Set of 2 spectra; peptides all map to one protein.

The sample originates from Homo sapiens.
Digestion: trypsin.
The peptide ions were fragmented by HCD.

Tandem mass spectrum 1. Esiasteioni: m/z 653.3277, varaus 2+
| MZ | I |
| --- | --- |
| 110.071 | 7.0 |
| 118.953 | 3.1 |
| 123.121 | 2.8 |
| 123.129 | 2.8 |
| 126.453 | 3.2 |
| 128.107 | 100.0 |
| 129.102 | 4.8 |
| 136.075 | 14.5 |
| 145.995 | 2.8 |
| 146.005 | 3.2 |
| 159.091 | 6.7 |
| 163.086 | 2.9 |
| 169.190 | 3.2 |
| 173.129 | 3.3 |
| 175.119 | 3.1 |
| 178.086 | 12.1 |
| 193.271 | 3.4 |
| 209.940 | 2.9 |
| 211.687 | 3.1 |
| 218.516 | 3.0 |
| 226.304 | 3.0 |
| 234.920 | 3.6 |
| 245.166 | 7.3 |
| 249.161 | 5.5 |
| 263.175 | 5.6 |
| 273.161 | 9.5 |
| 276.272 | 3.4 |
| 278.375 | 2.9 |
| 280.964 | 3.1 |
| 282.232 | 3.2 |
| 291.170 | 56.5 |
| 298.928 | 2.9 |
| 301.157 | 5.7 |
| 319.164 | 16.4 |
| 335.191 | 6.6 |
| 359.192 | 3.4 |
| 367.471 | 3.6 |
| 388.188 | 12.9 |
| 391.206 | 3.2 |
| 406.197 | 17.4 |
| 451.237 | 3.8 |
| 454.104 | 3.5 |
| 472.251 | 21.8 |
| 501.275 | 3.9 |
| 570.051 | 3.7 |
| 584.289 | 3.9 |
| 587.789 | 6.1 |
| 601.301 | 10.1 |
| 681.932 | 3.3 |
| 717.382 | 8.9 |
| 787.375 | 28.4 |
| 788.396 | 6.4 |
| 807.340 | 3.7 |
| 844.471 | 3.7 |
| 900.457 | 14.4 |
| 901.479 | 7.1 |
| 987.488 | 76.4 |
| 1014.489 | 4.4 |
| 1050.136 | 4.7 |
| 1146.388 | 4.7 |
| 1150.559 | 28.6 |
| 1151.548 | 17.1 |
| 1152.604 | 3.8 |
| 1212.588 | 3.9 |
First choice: (ac)-IYSLWEHSTK 99%
Explained peaks: imm. H (110.071), a1+ (128.107), y1-H2O+ (129.102), imm. Y (136.075), imm. W (159.091), a2+ (291.170), b2-H2O+ (301.157), b2+ (319.164), y3+ (335.191), b3-H2O+ (388.188), b3+ (406.197), y4+ (472.251), b4-H2O+ (501.275), y5+ (601.301), y6+ (787.375), y7+ (900.457), y8+ (987.488), y9+ (1150.559)

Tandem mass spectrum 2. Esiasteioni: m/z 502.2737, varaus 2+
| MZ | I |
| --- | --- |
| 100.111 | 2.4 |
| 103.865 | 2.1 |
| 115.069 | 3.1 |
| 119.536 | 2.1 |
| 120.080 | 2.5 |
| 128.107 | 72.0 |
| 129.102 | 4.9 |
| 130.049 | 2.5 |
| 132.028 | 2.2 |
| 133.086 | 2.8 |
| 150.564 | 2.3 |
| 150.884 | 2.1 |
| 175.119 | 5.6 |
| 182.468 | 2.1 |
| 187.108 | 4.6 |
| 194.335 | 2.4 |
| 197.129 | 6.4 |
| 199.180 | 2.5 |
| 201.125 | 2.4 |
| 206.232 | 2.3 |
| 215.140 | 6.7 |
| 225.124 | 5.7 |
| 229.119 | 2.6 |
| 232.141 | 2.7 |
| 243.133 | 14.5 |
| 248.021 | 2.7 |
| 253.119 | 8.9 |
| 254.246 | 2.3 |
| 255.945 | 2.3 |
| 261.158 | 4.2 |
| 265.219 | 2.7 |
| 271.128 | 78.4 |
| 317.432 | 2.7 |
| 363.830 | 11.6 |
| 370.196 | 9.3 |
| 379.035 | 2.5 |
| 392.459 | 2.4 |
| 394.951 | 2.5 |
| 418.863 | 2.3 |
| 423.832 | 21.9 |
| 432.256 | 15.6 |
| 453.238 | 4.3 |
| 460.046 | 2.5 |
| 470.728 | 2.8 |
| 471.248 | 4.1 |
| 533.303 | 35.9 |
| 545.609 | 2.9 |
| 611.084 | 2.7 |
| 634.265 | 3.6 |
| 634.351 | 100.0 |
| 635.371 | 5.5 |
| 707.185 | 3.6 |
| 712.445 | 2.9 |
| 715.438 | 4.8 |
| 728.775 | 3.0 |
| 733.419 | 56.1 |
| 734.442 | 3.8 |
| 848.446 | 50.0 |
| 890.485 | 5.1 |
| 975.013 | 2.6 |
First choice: (ac)-LDVTTSIGR 99%
Explained peaks: a1+ (128.107), y1+ (175.119), VT internal (201.125), y2+ (232.141), a2+ (243.133), b2-H2O+ (253.119), b2+ (271.128), b3+ (370.196), y4+ (432.256), b4-H2O+ (453.238), b4+ (471.248), y5+ (533.303), y6+ (634.351), y7+ (733.419), y8+ (848.446)

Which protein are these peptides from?
Apolipoprotein B-100 (APOB, P04114).